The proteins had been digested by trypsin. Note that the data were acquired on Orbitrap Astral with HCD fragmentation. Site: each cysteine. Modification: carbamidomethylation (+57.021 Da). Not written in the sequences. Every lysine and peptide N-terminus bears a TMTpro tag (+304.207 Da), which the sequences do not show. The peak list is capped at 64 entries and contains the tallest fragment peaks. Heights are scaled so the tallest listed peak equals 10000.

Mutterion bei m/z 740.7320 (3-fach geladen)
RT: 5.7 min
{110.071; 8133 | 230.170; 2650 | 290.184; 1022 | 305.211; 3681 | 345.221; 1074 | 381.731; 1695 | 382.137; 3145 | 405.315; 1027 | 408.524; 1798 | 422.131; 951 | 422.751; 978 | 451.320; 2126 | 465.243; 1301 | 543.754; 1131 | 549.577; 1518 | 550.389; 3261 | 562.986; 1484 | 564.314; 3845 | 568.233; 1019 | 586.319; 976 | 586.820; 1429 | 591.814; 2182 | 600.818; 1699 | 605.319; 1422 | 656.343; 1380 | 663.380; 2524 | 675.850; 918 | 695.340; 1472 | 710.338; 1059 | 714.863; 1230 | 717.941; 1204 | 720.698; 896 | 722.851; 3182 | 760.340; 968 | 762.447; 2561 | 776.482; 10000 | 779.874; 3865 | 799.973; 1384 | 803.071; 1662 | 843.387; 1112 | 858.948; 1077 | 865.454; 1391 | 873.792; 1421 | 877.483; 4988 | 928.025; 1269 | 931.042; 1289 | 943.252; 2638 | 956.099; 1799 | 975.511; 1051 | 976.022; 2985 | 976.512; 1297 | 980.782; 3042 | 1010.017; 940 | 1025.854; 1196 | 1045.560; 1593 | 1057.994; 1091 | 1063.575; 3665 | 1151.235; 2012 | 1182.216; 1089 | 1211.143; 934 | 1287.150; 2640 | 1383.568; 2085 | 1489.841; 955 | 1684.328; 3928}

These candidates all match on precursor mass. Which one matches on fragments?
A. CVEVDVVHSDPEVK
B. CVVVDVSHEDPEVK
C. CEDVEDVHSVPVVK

CVVVDVSHEDPEVK, candidate B. Compare the matched b and y ions: 6 for A, 11 for B and 3 for C.

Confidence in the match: confident
What each peak is:
y(1) +K 451.320
y(2) +V 550.389
y(4) +PE 776.482
b(1) +C 465.243
b(2) +V 564.314
b(3) +V 663.380
b(4) +V 762.447
b(5) +D 877.483
b(7) +VS 1063.575
b(8)²⁺ +H 600.818
b(10)²⁺ +ED 722.851
b(7)-H2O 1045.560
b(8)-H2O²⁺ 591.814
b(9)-H2O²⁺ 656.343
int. HED 382.137
imm H 110.071
intact tag 305.211